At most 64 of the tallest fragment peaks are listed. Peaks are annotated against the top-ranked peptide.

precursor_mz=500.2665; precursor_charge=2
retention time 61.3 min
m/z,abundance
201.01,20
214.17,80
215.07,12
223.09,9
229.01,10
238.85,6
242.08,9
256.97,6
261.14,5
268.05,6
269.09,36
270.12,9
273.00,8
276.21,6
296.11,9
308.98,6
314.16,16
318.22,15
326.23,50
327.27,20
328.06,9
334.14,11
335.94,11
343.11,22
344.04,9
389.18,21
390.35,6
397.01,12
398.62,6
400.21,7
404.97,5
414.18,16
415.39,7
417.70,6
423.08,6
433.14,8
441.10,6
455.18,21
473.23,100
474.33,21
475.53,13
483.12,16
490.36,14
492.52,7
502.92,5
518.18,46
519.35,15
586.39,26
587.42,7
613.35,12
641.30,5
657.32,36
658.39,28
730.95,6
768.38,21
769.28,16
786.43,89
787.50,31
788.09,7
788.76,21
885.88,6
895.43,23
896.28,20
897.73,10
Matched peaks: 269.09 = y2, 326.23 = y3, 473.23 = y4, 586.39 = y5, 657.32 = y6, 786.43 = y7, 214.17 = b2, 343.11 = b3, 414.18 = b4, 768.38 = y7-H2O, 474.33 = y4 13C, 587.42 = y5 13C, 787.50 = y7 13C
Sequence: NVEAIFGIH
Reliability: 99%
Other contenders: none close
Formula: C46H70N12O13
Calculated monoisotopic mass: 998.5185 Da
Intensity explained: 47%
Bond coverage: 6 of 8
Measured neutral mass: 998.518 Da
Cleavage: one end was not made by the enzyme

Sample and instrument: Species sampled: Arabidopsis thaliana. Sample conditions: genotype: DCS6 overexpression (YFP tag); treatment: immunoprecipitation bait DCS6 (YFP tag). Enzyme used for proteolysis: trypsin. MS2 spectra: HCD, acquired on Orbitrap Fusion. The fragment scans are low resolution (about ±0.5 m/z).